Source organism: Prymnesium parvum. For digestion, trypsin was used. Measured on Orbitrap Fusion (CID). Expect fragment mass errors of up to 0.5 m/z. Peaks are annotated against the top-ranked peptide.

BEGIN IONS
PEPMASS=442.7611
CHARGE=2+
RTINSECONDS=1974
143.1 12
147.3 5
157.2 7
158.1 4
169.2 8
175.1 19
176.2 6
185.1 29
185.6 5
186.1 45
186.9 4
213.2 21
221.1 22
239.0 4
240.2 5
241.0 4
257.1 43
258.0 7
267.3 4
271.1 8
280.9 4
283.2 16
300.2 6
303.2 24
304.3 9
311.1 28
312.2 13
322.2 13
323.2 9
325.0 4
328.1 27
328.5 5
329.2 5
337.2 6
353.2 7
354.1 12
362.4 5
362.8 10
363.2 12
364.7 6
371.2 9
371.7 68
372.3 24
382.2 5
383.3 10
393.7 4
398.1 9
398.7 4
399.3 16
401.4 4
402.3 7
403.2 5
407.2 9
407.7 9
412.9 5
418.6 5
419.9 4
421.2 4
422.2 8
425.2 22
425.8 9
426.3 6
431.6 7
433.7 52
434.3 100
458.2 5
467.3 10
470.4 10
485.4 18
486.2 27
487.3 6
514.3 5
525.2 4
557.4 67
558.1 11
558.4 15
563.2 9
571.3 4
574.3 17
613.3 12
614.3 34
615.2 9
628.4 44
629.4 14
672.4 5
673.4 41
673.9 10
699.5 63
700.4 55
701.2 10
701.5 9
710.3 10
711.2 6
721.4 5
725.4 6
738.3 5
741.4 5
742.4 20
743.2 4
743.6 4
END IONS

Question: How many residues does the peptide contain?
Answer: Residue count: 9.

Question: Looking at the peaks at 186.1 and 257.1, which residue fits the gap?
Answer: For a gap of 71.0, the match is alanine (A), with residue mass 71.0.

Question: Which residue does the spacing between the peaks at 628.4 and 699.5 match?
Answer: gap=71.1; residue=alanine (A); residue mass=71.0

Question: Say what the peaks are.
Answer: y(1) +K at 147.3, y(4) +PLI at 470.4, y(5) +S at 557.4, y(6) +A at 628.4, y(7) +A at 699.5, b(2) +AN at 186.1, b(3) +A at 257.1, b(4) +A at 328.1, b(2)-NH3 at 169.2, b(3)-H2O at 239.0, b(8)-NH3 at 721.4, a(4) at 300.2, parent-H2O++ at 433.7, y(6) M+1 at 629.4

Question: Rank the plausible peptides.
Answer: ANAASPLIK
Reliability: near certain

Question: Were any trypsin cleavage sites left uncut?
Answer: No site was missed.

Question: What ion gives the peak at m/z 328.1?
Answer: The ion at m/z 328.1 is b(4), corresponding to the first 4 residues (ANAA), charge 1+.

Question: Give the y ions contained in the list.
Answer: y1, y4, y5, y6 and y7.

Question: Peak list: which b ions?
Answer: b2, b3 and b4.